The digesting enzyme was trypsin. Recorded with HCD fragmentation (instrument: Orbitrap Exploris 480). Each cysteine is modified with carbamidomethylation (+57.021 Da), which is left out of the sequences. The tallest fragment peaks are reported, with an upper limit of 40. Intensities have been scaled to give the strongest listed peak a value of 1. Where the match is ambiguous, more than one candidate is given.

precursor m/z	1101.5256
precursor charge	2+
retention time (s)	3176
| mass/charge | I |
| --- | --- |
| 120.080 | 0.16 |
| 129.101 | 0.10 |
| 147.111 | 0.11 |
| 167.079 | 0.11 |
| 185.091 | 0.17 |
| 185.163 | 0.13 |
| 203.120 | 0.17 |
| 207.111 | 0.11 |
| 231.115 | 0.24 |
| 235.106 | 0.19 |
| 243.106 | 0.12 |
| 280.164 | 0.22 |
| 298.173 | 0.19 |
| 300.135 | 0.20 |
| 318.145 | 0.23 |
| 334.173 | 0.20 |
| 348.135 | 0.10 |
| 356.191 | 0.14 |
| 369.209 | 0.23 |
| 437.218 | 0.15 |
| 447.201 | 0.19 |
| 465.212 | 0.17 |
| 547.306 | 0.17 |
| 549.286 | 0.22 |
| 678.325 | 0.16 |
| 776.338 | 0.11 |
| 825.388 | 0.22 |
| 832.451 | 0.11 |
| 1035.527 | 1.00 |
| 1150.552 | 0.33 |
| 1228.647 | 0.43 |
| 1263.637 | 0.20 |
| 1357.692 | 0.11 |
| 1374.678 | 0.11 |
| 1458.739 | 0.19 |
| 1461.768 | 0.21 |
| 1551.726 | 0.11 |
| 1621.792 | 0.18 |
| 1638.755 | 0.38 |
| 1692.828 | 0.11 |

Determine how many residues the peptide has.
Peptide length = 19 residues.

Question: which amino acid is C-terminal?
Residue: lysine (K).

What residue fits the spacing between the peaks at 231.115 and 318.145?
The gap equals 87.030 and corresponds to serine (S), which has a residue mass of 87.032.

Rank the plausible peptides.
VMSFVSCQLDPLFESSDLK - 0.99

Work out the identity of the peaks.
imm F at 120.08; y1-H2O at 129.10; y1 at 147.11; a2 at 203.12; internal SF-CO at 207.11; b2 at 231.12; internal SF at 235.11; b3-H2O at 300.14; b3 at 318.15; internal SFV at 334.17; a4 at 437.22; b4-H2O at 447.20; b4 at 465.21; y5 at 549.29; y6 at 678.33; y7 at 825.39; y9 at 1035.53; y10 at 1150.55; y11 at 1263.64; y12-NH3 at 1374.68; y13 at 1551.73; y14 at 1638.76
Likely co-fragmented peptide: VIPSIAYTEPEVAWVGLTEK [z=2] - y5 at 547.31; y7 at 832.45; y11 at 1228.65; y12 at 1357.69; y13 at 1458.74; y14 at 1621.79; y15 at 1692.83